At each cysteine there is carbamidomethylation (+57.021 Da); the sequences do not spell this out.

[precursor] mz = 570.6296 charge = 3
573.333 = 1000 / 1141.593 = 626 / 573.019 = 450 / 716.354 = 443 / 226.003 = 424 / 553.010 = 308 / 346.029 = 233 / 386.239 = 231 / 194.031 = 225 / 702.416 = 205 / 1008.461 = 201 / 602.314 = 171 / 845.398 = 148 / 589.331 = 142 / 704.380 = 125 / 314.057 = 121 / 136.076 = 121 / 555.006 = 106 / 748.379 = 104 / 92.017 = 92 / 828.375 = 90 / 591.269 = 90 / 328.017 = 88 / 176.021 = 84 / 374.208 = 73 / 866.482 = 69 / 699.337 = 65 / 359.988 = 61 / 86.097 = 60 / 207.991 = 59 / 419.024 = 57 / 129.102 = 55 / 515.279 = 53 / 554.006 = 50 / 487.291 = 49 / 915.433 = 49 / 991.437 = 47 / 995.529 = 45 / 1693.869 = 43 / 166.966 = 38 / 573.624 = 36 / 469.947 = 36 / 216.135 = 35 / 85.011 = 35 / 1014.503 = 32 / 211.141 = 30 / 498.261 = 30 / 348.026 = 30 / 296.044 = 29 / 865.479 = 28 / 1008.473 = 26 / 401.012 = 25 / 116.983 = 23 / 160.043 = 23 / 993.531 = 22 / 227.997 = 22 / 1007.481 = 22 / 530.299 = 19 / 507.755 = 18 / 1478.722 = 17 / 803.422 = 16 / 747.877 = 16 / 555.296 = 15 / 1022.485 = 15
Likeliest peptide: SKPLYIYENSEPAAK, probability 0.99
Mods: none
Mass error: -0.1 ppm
Intensity explained: 30%
Cleavages seen: 8 of 14
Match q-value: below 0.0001
Protein: ATP-dependent Clp protease ATP-binding subunit ClpX (clpX, Q3K9X0)
Species: Pseudomonas fluorescens
Residues whose order the peaks leave open: S1-K2, P3-Y5, P12-K15
Fragment annotation:
573.333 = 1000 ? / 1141.593 = 626 ? / 573.019 = 450 ? / 716.354 = 443 y7 / 226.003 = 424 ? / 553.010 = 308 ? / 346.029 = 233 ? / 386.239 = 231 y4 / 194.031 = 225 ? / 702.416 = 205 b6 / 1008.461 = 201 y9 / 602.314 = 171 y6 / 845.398 = 148 y8 / 589.331 = 142 b5 / 704.380 = 125 ? / 314.057 = 121 ? / 136.076 = 121 immonium Y / 555.006 = 106 ? / 748.379 = 104 ? / 92.017 = 92 ? / 828.375 = 90 y8-NH3 / 591.269 = 90 ? / 328.017 = 88 ? / 176.021 = 84 ? / 374.208 = 73 int PLY / 866.482 = 69 ? / 699.337 = 65 ? / 359.988 = 61 ? / 86.097 = 60 immonium L/I / 207.991 = 59 ? / 419.024 = 57 ? / 129.102 = 55 y1-H2O / 515.279 = 53 y5 / 554.006 = 50 ? / 487.291 = 49 int PLYI / 915.433 = 49 ? / 991.437 = 47 y9-NH3 / 995.529 = 45 ? / 1693.869 = 43 ? / 166.966 = 38 ? / 573.624 = 36 ? / 469.947 = 36 ? / 216.135 = 35 b2 / 85.011 = 35 ? / 1014.503 = 32 ? / 211.141 = 30 ? / 498.261 = 30 ? / 348.026 = 30 ? / 296.044 = 29 ? / 865.479 = 28 b7 / 1008.473 = 26 ? / 401.012 = 25 ? / 116.983 = 23 ? / 160.043 = 23 ? / 993.531 = 22 ? / 227.997 = 22 ? / 1007.481 = 22 ? / 530.299 = 19 ? / 507.755 = 18 ? / 1478.722 = 17 ? / 803.422 = 16 ? / 747.877 = 16 y13++ / 555.296 = 15 ? / 1022.485 = 15 ?

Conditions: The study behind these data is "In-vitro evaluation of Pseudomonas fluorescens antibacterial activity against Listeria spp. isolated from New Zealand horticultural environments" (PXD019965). Organism: Pseudomonas fluorescens. Pseudomonas fluorescens isolates from an apple packhouse that inhibit Listeria on solid media were profiled by whole-cell lysate proteomics to compare secretion system proteins, especially the type VI secretion system, among strains. Four strains were analysed. Conditions of this sample: material: cells; medium: BHI broth; time: 24 h growth; extract: whole-cell lysate, tryptic digest. The digest was prepared with trypsin. Note that the instrument was TripleTOF 6600.